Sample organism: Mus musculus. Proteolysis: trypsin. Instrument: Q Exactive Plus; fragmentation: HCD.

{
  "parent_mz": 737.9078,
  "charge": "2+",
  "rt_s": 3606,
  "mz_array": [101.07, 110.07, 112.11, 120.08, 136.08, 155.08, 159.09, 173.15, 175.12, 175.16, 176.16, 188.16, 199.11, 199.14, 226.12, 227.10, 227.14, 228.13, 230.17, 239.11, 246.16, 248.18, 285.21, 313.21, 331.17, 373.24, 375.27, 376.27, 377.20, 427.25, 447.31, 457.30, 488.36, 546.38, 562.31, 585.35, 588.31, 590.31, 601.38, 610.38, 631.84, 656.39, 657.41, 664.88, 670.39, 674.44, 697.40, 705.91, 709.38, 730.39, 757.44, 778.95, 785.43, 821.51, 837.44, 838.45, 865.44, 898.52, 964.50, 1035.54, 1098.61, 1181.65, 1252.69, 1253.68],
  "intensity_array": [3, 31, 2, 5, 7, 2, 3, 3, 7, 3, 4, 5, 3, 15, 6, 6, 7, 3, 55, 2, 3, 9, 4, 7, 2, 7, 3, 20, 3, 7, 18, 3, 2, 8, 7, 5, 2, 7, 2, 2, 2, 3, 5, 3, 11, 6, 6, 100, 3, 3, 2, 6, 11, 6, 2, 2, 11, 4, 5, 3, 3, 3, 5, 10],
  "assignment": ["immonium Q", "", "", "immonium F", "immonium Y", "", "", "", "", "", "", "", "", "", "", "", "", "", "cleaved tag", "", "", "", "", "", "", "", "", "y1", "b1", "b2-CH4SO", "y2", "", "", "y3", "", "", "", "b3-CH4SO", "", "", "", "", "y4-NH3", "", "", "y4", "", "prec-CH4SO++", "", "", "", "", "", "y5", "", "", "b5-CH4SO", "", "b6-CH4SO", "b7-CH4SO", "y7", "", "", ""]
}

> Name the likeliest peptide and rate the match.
{"[+229.1629]-M[+15.9949]NYFQVAK[+229.1629]": "99%"}

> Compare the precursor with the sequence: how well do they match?
The calculated m/z is 737.9101, so the error is -3.1 ppm.

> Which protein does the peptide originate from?
Ubiquitin carboxyl-terminal hydrolase 7 (Usp7, Q6A4J8), residues 818 to 825.

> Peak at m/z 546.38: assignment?
It is y3 at m/z 546.38: the last 3 residues (VAK), charge 1+.